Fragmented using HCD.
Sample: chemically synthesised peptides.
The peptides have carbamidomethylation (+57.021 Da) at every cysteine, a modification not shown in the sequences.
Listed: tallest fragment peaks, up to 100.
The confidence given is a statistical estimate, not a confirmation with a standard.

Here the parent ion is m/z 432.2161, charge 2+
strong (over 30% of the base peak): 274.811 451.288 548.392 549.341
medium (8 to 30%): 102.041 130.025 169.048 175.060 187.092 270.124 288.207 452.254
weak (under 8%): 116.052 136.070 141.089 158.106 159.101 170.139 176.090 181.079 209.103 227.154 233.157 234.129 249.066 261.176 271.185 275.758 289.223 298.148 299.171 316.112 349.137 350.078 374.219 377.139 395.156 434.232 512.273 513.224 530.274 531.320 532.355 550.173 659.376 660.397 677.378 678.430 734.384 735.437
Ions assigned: 288.21: y(2) +LR, 734.38: y(6), 316.11: b(3) +EGE, 434.23: y(3)-NH3, 395.16: b(4)-H2O
Potential peptides: {"EGEPYLR": 0.85}
Elemental formula: C38H58N10O13 | Explained intensity: 8% | Order taken from the database: G2-E3, P4-Y5, L6-R7